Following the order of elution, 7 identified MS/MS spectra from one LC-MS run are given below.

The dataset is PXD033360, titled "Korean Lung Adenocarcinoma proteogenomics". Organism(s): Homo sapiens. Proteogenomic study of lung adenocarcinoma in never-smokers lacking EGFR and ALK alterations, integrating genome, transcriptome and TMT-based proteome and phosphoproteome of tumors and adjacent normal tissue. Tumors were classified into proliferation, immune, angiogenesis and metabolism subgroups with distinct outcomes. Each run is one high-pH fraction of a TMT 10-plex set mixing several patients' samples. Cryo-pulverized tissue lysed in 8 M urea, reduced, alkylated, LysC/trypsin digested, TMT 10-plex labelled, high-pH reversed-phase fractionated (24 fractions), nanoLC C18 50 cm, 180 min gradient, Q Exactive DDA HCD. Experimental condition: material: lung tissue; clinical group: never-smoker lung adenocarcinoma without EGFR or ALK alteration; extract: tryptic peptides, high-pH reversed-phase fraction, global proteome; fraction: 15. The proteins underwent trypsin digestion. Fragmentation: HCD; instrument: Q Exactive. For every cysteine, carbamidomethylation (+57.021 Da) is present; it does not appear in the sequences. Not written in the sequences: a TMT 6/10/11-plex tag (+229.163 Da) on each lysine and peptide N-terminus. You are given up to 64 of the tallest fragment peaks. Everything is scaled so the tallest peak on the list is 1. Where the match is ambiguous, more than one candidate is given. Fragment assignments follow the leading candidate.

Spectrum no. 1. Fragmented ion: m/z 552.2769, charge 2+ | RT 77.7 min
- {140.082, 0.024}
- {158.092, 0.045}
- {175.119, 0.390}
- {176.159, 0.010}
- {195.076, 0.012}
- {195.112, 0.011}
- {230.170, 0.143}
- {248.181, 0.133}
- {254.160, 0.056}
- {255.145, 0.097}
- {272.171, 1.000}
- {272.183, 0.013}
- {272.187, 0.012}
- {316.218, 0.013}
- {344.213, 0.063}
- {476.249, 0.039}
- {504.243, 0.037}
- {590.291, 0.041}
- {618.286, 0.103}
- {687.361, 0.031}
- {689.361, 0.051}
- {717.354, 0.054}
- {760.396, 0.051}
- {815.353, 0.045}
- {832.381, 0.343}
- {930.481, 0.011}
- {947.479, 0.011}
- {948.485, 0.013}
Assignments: 175.119 -> y1 +R, 272.171 -> y2 +P, 344.213 -> b1 +N, 504.243 -> b2 +C, 618.286 -> b3 +N, 717.354 -> b4 +V, 832.381 -> b5 +D, 158.092 -> y1-NH3, 254.160 -> y2-H2O, 255.145 -> y2-NH3, 815.353 -> b5-NH3, 316.218 -> a1, 476.249 -> a2, 590.291 -> a3, 689.361 -> a4, 230.170 -> intact tag
What it could be:
* NCNVDPR - secure, 99%
Modifications: only the fixed ones
Share of listed intensity explained: 88%
Neutral mass: 1102.539 Da
Order not fixed by the main ion series: none

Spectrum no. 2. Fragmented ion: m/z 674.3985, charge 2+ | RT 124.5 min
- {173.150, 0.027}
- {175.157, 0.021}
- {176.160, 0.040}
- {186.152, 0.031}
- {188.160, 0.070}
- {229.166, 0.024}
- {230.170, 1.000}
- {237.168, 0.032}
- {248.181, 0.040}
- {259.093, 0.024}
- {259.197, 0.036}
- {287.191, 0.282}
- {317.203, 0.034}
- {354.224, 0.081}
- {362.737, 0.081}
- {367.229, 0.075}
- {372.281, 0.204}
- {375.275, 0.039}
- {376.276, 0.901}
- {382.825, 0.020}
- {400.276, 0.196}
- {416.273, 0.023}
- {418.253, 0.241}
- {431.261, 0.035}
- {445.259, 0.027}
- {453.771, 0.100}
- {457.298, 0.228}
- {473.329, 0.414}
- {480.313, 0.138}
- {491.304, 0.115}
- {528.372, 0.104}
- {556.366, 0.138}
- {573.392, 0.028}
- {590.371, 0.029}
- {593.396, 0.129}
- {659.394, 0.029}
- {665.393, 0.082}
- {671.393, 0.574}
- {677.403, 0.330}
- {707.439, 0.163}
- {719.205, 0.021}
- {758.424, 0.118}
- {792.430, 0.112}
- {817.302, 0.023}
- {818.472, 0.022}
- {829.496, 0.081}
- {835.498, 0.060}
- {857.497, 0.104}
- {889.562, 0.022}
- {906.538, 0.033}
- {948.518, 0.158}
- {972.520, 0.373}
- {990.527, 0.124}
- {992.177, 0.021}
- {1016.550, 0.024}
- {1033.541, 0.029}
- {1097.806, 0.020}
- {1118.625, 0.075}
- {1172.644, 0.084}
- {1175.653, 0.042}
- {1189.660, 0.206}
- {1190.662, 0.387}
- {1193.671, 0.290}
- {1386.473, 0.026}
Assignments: 376.276 -> y1 +K, 491.304 -> y2 +D, 590.371 -> y3 +V, 677.403 -> y4 +S, 792.430 -> y5 +D, 948.518 -> y7 +GV, 287.191 -> b1 +G, 400.276 -> b2 +L, 457.298 -> b3 +G, 556.366 -> b4 +V, 671.393 -> b5 +D, 758.424 -> b6 +S, 857.497 -> b7 +V, 972.520 -> b8 +D, 659.394 -> y4-H2O, 259.197 -> a1, 372.281 -> a2, 528.372 -> a4, 829.496 -> a7, 665.393 -> precursor-H2O 2+, 230.170 -> intact tag
What it could be:
* GLGVDSVDK - secure, 99%
Modifications: only the fixed ones
Share of listed intensity explained: 60%
Neutral mass: 1346.782 Da
Order not fixed by the main ion series: none

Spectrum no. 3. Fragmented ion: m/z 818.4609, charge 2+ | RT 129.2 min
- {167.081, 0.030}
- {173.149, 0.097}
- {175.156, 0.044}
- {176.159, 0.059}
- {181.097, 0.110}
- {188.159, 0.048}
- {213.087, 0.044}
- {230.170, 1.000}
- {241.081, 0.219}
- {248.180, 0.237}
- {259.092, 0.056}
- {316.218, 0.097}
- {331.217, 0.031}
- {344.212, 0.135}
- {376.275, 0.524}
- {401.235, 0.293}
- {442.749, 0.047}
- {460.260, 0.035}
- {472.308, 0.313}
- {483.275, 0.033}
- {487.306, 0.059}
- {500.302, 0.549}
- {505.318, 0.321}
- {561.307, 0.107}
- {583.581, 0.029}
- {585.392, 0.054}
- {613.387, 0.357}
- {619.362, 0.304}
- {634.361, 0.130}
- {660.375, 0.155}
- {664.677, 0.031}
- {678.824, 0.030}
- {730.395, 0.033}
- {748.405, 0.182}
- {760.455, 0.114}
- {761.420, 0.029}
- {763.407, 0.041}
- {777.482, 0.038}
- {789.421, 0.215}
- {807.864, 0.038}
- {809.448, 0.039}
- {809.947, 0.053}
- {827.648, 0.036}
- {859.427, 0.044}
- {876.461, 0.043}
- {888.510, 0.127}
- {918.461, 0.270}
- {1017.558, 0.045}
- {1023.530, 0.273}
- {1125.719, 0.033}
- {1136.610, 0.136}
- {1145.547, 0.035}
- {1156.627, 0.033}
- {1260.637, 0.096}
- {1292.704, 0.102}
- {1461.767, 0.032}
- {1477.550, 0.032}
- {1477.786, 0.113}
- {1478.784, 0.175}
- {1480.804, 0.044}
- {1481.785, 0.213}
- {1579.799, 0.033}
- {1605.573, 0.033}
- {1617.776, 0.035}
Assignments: 376.275 -> y1 +K, 505.318 -> y2 +E, 619.362 -> y4 +GG, 748.405 -> y5 +E, 876.461 -> y6 +Q, 1023.530 -> y7 +F, 1136.610 -> y8 +I, 1292.704 -> y10 +GV, 344.212 -> b1 +N, 401.235 -> b2 +G, 500.302 -> b3 +V, 613.387 -> b4 +I, 760.455 -> b5 +F, 888.510 -> b6 +Q, 1017.558 -> b7 +E, 1260.637 -> b10 +GGE, 487.306 -> y2-H2O, 730.395 -> y5-H2O, 859.427 -> y6-NH3, 483.275 -> b3-NH3, 316.218 -> a1, 472.308 -> a3, 585.392 -> a4, 809.448 -> precursor-H2O 2+, 809.947 -> precursor-NH3 2+, 230.170 -> intact tag
What it could be:
* NGVIFQEGGEK - secure, 99%
Modifications: only the fixed ones
Share of listed intensity explained: 64%
Neutral mass: 1634.907 Da
Order not fixed by the main ion series: none

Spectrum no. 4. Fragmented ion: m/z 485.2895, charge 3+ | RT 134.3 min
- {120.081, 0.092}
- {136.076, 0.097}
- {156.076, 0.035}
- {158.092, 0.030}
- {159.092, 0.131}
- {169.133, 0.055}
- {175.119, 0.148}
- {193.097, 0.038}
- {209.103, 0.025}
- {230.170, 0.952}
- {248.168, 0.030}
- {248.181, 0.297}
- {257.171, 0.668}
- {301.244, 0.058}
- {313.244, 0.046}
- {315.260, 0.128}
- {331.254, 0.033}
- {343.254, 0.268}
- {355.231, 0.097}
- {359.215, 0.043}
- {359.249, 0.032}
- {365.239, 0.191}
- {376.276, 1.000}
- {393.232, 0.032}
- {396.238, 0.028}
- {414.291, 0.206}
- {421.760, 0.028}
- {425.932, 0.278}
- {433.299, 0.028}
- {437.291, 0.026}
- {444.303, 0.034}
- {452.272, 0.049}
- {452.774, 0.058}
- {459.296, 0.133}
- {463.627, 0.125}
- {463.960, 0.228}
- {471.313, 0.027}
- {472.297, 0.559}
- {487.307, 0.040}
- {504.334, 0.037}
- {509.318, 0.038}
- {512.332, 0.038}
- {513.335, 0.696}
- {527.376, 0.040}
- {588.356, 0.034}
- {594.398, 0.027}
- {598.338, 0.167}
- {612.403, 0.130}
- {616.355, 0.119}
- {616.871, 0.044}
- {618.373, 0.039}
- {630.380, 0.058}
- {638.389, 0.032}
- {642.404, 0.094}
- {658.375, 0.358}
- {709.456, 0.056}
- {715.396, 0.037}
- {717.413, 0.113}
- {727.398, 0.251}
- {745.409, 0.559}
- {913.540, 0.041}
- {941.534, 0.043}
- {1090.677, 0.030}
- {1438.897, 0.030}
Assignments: 376.276 -> y1 +K, 513.335 -> y2 +H, 257.171 -> y2 2+, 612.403 -> y3 +V, 709.456 -> y4 +P, 355.231 -> y4 2+, 343.254 -> b1 +L, 472.297 -> b2 +E, 658.375 -> b3 +W, 745.409 -> b4 +S, 941.534 -> b6 +PV, 359.249 -> y1-NH3, 727.398 -> b4-H2O, 315.260 -> a1, 444.303 -> a2, 630.380 -> a3, 717.413 -> a4, 913.540 -> a6, 159.092 -> immonium W, 230.170 -> intact tag
What it could be:
* LEWSPVHK - secure, 99%
Modifications: only the fixed ones
Share of listed intensity explained: 65%
Neutral mass: 1452.847 Da
Order not fixed by the main ion series: none

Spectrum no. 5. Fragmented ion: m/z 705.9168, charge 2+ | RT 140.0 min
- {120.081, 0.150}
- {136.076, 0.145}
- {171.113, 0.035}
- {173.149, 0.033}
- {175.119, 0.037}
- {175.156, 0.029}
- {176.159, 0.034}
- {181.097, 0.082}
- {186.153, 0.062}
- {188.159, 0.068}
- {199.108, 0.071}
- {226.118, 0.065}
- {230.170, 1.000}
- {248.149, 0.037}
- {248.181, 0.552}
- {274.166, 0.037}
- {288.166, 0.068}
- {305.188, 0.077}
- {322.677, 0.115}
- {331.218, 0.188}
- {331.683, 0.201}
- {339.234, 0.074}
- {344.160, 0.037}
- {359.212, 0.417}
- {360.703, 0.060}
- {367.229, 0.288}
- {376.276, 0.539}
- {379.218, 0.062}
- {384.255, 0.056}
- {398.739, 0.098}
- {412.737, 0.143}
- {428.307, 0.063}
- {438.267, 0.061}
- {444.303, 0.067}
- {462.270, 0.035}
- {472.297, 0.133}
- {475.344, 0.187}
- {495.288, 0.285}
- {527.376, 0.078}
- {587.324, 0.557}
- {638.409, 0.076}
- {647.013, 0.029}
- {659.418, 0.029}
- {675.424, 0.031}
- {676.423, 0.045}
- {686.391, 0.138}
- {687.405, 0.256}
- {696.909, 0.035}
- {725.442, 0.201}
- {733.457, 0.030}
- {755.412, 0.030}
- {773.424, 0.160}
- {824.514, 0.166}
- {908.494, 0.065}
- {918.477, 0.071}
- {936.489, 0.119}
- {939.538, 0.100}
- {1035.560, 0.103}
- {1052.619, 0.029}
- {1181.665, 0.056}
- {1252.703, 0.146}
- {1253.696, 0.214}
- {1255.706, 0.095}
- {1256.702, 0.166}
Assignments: 376.276 -> y1 +K, 475.344 -> y2 +V, 638.409 -> y3 +Y, 725.442 -> y4 +S, 824.514 -> y5 +V, 939.538 -> y6 +D, 1052.619 -> y7 +I, 359.212 -> b1 +E, 472.297 -> b2 +I, 587.324 -> b3 +D, 686.391 -> b4 +V, 773.424 -> b5 +S, 936.489 -> b6 +Y, 1035.560 -> b7 +V, 755.412 -> b5-H2O, 918.477 -> b6-H2O, 331.218 -> a1, 444.303 -> a2, 908.494 -> a6, 696.909 -> precursor-H2O 2+, 136.076 -> immonium Y, 230.170 -> intact tag
What it could be:
* EIDVSYVK - secure, 99%
Modifications: only the fixed ones
Share of listed intensity explained: 52%
Neutral mass: 1409.819 Da
Order not fixed by the main ion series: none

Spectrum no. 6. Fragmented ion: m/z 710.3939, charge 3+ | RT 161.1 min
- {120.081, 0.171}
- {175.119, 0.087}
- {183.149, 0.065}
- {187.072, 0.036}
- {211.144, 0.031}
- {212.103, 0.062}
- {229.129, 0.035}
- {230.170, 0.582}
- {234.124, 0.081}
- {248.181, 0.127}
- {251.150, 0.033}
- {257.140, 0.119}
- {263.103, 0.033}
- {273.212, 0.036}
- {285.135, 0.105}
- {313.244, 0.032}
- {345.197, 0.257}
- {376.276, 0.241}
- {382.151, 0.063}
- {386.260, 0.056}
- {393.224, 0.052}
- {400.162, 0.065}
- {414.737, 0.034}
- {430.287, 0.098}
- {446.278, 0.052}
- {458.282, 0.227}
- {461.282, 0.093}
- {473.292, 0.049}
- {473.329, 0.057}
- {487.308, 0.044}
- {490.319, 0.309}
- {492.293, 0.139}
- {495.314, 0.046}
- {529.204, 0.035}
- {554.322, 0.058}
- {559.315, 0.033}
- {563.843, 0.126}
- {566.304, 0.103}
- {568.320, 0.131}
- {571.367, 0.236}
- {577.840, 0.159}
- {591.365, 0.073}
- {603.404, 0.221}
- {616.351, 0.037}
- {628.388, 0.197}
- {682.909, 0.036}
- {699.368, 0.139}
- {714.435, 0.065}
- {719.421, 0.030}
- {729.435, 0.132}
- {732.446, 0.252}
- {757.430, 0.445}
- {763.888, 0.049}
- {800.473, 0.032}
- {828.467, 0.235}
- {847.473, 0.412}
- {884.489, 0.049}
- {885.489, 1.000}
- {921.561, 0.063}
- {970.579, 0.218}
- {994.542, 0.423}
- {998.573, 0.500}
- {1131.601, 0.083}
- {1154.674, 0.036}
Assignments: 376.276 -> y1 +K, 490.319 -> y2 +N, 603.404 -> y3 +L, 732.446 -> y4 +E, 847.473 -> y5 +D, 994.542 -> y6 +F, 1131.601 -> y7 +H, 566.304 -> y7 2+, 345.197 -> b1 +D, 458.282 -> b2 +I, 571.367 -> b3 +L, 628.388 -> b4 +G, 757.430 -> b5 +E, 828.467 -> b6 +A, 885.489 -> b7 +G, 998.573 -> b8 +L, 568.320 -> b9 2+ +H, 699.368 -> b11 2+ +FD, 763.888 -> b12 2+ +E, 473.292 -> y2-NH3, 714.435 -> y4-H2O, 559.315 -> b9-H2O 2+, 430.287 -> a2, 729.435 -> a5, 800.473 -> a6, 970.579 -> a8, 187.072 -> internal-GE, 251.150 -> internal-LH, 257.140 -> internal-HF-CO, 263.103 -> internal-FD, 285.135 -> internal-HF, 400.162 -> internal-HFD, 529.204 -> internal-HFDE, 120.081 -> immonium F, 230.170 -> intact tag
What it could be:
* DILGEAGLHFDELNK - secure, 99%
Modifications: only the fixed ones
Share of listed intensity explained: 80%
Neutral mass: 2128.160 Da
Order not fixed by the main ion series: none

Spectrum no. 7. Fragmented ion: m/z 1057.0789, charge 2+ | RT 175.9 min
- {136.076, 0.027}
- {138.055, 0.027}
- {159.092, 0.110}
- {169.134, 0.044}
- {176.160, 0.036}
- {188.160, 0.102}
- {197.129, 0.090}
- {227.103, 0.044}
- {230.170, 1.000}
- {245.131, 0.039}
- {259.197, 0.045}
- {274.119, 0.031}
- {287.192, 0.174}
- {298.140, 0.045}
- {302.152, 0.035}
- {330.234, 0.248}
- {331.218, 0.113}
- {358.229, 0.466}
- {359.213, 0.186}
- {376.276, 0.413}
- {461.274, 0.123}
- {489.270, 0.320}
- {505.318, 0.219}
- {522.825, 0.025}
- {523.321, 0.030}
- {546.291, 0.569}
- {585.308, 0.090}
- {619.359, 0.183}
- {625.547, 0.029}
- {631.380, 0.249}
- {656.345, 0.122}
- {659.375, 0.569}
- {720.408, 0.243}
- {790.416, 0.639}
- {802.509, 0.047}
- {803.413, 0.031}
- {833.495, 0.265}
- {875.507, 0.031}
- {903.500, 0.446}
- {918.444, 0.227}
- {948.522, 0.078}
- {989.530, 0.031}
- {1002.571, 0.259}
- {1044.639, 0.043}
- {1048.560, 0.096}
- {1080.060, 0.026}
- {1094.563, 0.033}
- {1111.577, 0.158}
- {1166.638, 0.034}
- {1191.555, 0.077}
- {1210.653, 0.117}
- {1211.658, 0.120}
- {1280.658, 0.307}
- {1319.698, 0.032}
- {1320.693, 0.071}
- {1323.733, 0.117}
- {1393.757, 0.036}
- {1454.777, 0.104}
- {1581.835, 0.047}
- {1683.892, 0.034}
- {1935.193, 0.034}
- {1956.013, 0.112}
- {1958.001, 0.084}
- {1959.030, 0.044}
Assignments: 376.276 -> y1 +K, 505.318 -> y2 +E, 619.359 -> y3 +N, 720.408 -> y4 +T, 833.495 -> y5 +I, 948.522 -> y6 +D, 1111.577 -> y7 +Y, 1210.653 -> y8 +V, 1323.733 -> y9 +L, 1454.777 -> y10 +M, 287.192 -> b1 +G, 358.229 -> b2 +A, 489.270 -> b3 +M, 546.291 -> b4 +G, 659.375 -> b5 +I, 790.416 -> b6 +M, 903.500 -> b7 +L, 1002.571 -> b8 +V, 1280.658 -> b10 +YD, 1094.563 -> y7-NH3, 259.197 -> a1, 330.234 -> a2, 461.274 -> a3, 631.380 -> a5, 875.507 -> a7, 1048.560 -> precursor-NH3 2+, 245.131 -> internal-IM, 302.152 -> internal-MGI, 136.076 -> immonium Y, 230.170 -> intact tag, 1211.658 -> y8 M+1
What it could be:
* GAMGIMLVYDITNEK - secure, 99%
Modifications: only the fixed ones
Share of listed intensity explained: 78%
Neutral mass: 2112.143 Da
Order not fixed by the main ion series: none